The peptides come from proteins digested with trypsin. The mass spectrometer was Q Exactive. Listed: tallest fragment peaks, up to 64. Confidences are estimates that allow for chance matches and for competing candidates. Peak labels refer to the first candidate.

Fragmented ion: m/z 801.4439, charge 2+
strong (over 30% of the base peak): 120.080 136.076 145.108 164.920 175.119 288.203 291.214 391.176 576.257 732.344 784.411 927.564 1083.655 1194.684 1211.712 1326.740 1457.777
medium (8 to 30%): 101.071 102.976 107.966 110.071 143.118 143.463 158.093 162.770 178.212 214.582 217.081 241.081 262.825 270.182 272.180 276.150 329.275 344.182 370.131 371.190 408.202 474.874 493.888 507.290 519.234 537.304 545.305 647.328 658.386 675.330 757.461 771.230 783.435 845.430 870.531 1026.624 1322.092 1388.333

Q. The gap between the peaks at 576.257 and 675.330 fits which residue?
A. The spacing comes out at 99.073. That corresponds to valine (V), residue mass 99.068.

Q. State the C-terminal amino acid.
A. Arginine, R.

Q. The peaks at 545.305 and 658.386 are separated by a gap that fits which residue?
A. It works out to 113.081, which fits leucine or isoleucine (L/I) (residue mass 113.084).

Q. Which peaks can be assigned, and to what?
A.
175.119  y1 +R
288.203  y2 +L
545.305  y4 +QE
658.386  y5 +L
757.461  y6 +V
870.531  y7 +L
927.564  y8 +G
1026.624  y9 +V
1083.655  y10 +G
1211.712  y11 +Q
1326.740  y12 +D
276.150  b1 +[+144.1021]-M
391.176  b2 +D
519.234  b3 +Q
576.257  b4 +G
675.330  b5 +V
732.344  b6 +G
845.430  b7 +L
158.093  y1-NH3
1194.684  y11-NH3
647.328  a5
270.182  internal VGL
371.190  internal LQE
101.071  imm Q
145.108  intact tag

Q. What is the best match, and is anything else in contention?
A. [+144.1021]-MDQGVGLVLQELR
Match confidence: confident